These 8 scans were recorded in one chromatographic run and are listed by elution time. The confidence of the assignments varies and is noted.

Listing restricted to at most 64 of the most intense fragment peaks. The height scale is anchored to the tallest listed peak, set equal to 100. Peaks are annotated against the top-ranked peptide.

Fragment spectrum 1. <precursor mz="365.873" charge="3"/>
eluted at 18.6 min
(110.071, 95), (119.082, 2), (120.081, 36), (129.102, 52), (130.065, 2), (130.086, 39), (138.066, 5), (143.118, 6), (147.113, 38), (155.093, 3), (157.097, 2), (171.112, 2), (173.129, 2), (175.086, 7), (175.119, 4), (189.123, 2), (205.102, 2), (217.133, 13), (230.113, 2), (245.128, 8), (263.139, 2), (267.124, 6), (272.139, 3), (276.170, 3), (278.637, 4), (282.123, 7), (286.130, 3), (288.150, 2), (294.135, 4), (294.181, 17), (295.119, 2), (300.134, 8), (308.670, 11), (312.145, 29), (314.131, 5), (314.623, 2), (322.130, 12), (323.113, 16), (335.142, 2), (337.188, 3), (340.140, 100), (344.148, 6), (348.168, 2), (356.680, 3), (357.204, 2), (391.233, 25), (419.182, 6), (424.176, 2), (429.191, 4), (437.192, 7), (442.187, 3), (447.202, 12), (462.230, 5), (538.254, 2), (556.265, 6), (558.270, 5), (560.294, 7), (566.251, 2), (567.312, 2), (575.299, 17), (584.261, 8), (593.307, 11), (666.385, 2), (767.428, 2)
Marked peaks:
y1 147.113
y4 567.312
y5 666.385
y6 767.428
b2 230.113
y1-H2O 129.102
y1-NH3 130.086
Peptide call: TQVTVEYKK (0.90)
Calculated mass: 1094.5972 Da; Backbone bonds with an ion: 5 of 8; Residues whose order the peaks leave open: T1-Q2, E6-K8

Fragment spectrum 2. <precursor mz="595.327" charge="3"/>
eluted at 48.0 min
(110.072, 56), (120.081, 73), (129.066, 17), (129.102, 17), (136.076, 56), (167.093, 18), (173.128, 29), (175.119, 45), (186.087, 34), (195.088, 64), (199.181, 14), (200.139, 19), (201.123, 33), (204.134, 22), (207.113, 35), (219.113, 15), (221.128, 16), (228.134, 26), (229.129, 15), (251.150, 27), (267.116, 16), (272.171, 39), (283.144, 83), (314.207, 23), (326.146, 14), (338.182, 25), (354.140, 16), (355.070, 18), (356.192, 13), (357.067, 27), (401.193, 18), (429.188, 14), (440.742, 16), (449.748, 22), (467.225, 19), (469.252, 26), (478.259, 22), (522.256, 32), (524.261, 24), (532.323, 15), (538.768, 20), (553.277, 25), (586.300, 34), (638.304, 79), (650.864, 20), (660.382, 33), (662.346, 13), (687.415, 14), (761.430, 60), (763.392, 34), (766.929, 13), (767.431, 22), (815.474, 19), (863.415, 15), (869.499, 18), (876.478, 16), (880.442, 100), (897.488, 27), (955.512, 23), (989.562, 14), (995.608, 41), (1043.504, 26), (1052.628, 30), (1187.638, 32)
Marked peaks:
y2 204.134
y6 687.415
y8 815.474
y12 1187.638
y13^2 650.864
b2 129.066
b3 186.087
y1-H2O 129.102
b5-NH3 354.140
b6-NH3 467.225
Peptide call: GAGANIIPSSTGAAK(+114.04)AVGK (0.50); GAGANIIPSSTGAAKAVGK(+114.04) (0.40)
Looks chimeric with: TVLITGSSGGIGK, 2+, precursor 595.34. Ions: b2 201.123, b3 314.207, y8 662.346, y9 763.392, y10 876.478, y11 989.562

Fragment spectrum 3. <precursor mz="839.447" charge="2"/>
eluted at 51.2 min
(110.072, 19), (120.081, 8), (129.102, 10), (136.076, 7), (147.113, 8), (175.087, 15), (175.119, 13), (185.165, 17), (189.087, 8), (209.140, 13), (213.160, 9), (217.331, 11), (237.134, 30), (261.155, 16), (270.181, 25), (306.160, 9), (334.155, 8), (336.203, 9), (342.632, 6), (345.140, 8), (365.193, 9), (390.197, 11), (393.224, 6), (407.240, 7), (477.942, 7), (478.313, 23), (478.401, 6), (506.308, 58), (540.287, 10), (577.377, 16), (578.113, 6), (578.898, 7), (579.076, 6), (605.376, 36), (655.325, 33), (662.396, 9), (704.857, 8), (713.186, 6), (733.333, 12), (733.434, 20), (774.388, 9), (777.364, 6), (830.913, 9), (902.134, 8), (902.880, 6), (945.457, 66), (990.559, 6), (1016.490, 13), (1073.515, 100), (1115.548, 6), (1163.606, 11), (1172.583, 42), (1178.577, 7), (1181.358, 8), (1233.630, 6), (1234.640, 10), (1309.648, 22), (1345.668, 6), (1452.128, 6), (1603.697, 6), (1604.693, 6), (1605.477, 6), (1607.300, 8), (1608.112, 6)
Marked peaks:
y1 175.119
y8 777.364
y10 945.457
y11 1016.490
y12 1073.515
y13 1172.583
y14 1309.648
y14^2 655.325
y15^2 704.857
b3 270.181
b5 506.308
b6 605.376
b7 662.396
b8 733.434
a2 129.102
a5 478.313
internal-IV-CO 185.165
internal-VH-CO 209.140
internal-IV 213.160
internal-VH 237.134
internal-VHV 336.203
internal-HVGA 365.193
internal-VHVG 393.224
internal-GIVH 407.240
immonium H 110.072
Peptide call: VGIVHVGAPAGGMNAATR (0.90)
Calculated mass: 1676.8781 Da; Backbone bonds with an ion: 8 of 17; Residues whose order the peaks leave open: V1-I3, P9-A10, G11-T17

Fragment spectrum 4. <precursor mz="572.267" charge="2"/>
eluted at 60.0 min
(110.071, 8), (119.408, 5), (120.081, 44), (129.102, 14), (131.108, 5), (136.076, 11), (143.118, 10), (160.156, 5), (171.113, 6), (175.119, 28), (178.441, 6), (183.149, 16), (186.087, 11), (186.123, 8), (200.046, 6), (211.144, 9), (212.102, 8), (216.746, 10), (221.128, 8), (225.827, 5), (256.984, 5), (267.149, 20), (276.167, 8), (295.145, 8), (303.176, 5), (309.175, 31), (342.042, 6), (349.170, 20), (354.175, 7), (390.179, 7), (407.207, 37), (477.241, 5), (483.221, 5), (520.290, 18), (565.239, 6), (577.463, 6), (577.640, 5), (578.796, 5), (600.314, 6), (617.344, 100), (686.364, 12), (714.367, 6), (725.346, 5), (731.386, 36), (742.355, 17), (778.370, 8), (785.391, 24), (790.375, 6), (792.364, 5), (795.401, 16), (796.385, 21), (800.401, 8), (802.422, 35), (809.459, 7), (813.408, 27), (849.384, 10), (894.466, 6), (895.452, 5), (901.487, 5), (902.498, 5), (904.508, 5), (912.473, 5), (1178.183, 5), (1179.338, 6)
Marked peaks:
y1 175.119
y3 303.176
y5 565.239
y7 792.364
y8 849.384
b2 295.145
y8-CH4SO 785.391
a2 267.149
immonium F 120.081
Peptide call: FFGNLM(+15.99)DAGR (0.99)
Calculated mass: 1142.5179 Da; Backbone bonds with an ion: 5 of 9; Residues whose order the peaks leave open: N4-L5, M6-D7, A8-G9

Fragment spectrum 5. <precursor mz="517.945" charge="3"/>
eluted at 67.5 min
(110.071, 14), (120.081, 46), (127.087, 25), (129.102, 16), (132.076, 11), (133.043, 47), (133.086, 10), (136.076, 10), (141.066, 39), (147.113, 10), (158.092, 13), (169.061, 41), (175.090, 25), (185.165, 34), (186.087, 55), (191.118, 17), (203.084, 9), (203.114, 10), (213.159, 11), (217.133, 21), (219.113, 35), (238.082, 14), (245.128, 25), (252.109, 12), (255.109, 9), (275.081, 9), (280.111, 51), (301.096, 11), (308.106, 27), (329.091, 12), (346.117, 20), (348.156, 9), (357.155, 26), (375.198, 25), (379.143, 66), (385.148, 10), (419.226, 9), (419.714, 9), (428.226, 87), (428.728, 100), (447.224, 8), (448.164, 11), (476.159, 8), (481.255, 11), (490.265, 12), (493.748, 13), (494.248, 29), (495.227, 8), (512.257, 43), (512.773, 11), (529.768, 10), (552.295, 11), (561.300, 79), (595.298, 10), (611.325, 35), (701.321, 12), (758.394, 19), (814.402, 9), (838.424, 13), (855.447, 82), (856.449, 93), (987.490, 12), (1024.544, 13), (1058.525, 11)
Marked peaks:
y1 147.113
y6 701.321
y7 814.402
y9 1024.544
y9^2 512.773
y10^2 561.300
y12^3 447.224
b2 213.159
y1-H2O 129.102
y10-H2O^2 552.295
a2 185.165
immonium H 110.071
Peptide call: VLSMPPIINSEHSK (0.90)
Calculated mass: 1550.8127 Da; Backbone bonds with an ion: 6 of 13; Residues whose order the peaks leave open: V1-L2, S3-M4, P6-I7, N9-S13
Looks chimeric with: ANC(+57.02)FAMPFVHNNK, 3+, precursor 517.24. Ions: b2 186.087, b3 346.117, y3 375.198, y4 512.257, y5 611.325, y6 758.394, y7 855.447

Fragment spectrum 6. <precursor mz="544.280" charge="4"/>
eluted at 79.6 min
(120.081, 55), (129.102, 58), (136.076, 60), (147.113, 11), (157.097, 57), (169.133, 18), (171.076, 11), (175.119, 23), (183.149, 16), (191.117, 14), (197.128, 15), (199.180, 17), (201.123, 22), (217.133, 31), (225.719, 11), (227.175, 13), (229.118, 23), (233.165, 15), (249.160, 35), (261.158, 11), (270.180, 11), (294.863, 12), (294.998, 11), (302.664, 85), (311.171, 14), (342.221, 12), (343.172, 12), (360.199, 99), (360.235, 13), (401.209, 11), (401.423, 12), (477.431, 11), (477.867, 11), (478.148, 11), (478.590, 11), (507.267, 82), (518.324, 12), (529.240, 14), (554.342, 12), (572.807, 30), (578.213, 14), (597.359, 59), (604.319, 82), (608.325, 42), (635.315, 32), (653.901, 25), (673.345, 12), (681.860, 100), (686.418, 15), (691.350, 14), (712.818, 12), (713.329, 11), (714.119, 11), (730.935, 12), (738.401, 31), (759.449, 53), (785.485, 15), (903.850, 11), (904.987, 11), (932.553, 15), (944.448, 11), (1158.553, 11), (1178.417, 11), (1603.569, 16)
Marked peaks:
y1 175.119
y4 360.199
y5 507.267
y6 604.319
y6^2 302.664
y7 691.350
b2 229.118
b10^2 635.315
y4-NH3 343.172
y7-H2O 673.345
a2 201.123
immonium F 120.081
Peptide call: LDSQK(+114.04)HIDFALTSPFGGAR (0.90)
Calculated mass: 2173.0916 Da; Backbone bonds with an ion: 7 of 18; Residues whose order the peaks leave open: L1-D2, S3-A10, L11-T12, G16-A18

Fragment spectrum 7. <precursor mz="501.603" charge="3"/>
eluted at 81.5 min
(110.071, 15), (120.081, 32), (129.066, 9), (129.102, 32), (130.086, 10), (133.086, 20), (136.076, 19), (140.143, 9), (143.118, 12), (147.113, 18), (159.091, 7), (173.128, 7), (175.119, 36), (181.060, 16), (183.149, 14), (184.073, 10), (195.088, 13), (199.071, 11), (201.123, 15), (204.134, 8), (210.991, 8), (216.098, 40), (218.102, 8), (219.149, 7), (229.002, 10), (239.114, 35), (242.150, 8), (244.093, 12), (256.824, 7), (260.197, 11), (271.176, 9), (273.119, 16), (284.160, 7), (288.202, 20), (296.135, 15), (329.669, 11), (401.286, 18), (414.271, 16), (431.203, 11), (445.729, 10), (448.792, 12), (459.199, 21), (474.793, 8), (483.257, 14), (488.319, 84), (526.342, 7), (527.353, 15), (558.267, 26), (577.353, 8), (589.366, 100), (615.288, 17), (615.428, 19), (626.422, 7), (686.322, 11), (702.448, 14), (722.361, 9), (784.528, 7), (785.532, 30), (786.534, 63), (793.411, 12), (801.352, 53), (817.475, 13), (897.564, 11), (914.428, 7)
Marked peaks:
y1 175.119
y2 288.202
y3 401.286
y4 488.319
y5 589.366
y6 702.448
y7 817.475
b2 239.114
b3 296.135
b4 459.199
b5 558.267
b6 615.288
b7 686.322
b8 801.352
b9 914.428
y2-NH3 271.176
a4 431.203
internal-GA 129.066
internal-SL-CO 173.128
internal-HG 195.088
internal-SL 201.123
internal-GAD 244.093
immonium H 110.071
immonium Y 136.076
Peptide call: THGYVGADLTSLIR (0.99)
Calculated mass: 1501.7889 Da; Backbone bonds with an ion: 12 of 13; Residues whose order the peaks leave open: T1-H2

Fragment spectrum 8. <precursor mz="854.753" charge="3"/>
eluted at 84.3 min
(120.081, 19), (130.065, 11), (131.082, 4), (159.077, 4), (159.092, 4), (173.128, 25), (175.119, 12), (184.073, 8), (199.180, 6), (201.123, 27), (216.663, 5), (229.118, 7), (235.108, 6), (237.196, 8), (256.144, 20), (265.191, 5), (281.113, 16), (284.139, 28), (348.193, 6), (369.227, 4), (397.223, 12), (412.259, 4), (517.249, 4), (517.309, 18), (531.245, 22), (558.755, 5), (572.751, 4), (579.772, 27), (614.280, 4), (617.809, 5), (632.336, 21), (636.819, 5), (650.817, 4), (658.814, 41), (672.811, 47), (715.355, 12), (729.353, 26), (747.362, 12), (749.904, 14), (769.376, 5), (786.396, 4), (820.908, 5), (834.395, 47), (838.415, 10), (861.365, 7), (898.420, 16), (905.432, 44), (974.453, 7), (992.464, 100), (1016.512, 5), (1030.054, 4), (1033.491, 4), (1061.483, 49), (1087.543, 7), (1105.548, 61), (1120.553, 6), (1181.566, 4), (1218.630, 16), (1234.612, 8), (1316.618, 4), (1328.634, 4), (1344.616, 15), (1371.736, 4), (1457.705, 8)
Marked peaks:
y1 175.119
y4 517.309
y5 632.336
y6 747.362
y7 834.395
y8 905.432
y9 992.464
y10 1105.548
y11 1218.630
y19^2 1181.566
b2 201.123
b3 348.193
b6 769.376
b7 898.420
b8 1061.483
b8^2 531.245
b9^2 579.772
b10 1344.616
b10^2 672.811
b11 1457.705
b11^2 729.353
y9-H2O 974.453
y10-H2O 1087.543
a2 173.128
a8 1033.491
a10 1316.618
internal-SA-CO 131.082
internal-SA 159.077
internal-PW-CO 256.144
internal-PW 284.139
internal-PWI 397.223
immonium F 120.081
immonium W 159.092
Peptide call: TVFFHHEYPWIISASDDQTIR (0.99)
Calculated mass: 2561.2339 Da; Backbone bonds with an ion: 15 of 20; Residues whose order the peaks leave open: T1-V2, F4-H6, Q18-I20

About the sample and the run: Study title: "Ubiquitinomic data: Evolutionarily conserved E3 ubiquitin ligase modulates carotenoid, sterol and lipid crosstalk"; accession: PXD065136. This sample is of Phaffia rhodozyma origin. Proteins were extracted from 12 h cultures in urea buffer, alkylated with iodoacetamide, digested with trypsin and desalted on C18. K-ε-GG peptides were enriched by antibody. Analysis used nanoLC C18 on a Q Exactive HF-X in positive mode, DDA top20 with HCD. The sample: strain: CBS 6938; material: cells; time: 12 h culture; extract: K-ε-GG ubiquitin remnant peptide enrichment. Protein digestion was performed with trypsin. The mass spectrometer used was Q Exactive HF-X, with HCD as the fragmentation method.